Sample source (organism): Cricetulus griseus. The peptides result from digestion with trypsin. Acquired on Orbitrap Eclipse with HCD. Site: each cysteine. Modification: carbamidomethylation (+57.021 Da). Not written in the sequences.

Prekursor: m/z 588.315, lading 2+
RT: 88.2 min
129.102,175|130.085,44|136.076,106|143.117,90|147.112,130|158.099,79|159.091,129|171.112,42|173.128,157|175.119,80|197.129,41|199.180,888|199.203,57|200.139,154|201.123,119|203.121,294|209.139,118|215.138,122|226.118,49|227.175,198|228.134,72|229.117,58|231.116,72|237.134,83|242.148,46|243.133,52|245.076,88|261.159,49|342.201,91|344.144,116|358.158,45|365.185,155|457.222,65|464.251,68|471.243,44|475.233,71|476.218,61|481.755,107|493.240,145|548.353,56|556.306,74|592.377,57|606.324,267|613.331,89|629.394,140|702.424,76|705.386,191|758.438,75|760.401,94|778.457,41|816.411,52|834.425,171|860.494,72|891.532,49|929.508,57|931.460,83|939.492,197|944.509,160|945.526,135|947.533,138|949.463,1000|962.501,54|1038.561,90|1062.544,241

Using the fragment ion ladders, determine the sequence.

The precursor sits at m/z 588.315 with charge 2+, so the neutral mass is 1174.615 Da.

Series: y; read from: C-terminus; start: water plus a proton (19.018):
y1 147.112: +128.094 = K
y3 365.185: +218.073 = a gap that may be A + M(+15.99), or M + S (this step gives no order)
y4 493.240: +128.055 = Q
y5 606.324: +113.084 = L/I
y6 705.386: +99.062 = V
y7 834.425: +129.039 = E
y8 949.463: +115.038 = D
y9 1062.544: +113.081 = L/I
What remains between the final y ion and the whole peptide (MH+)? 113.08 = L/I

b ladder (N-terminus first), start = proton (1.007):
b2 227.175: +226.168 = perhaps L/I + L/I
b3 342.201: +115.026 = D
b4 471.243: +129.042 = E

So far the sequence reads LLDEVLQ(218.073 Da)K, with masses in place of the unread parts. Each L may be isoleucine.

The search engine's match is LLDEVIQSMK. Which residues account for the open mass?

218.073: SM, 218.073 by calculation
The whole peptide comes to 1174.627 Da, against 1174.615 measured.

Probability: 99%
Labelled peaks:
129.102  y1-18
130.085  y1-17
147.112  y1
199.180  a2
201.123  internal-LD-28
227.175  b2
229.117  internal-LD
242.148  internal-IQ
245.076  internal-DE
342.201  b3
344.144  internal-DEV
358.158  internal-LDE
365.185  y3
471.243  b4
475.233  y8^2
476.218  y4-17
493.240  y4
606.324  y5
705.386  y6
834.425  y7
931.460  y8-18
949.463  y8
1062.544  y9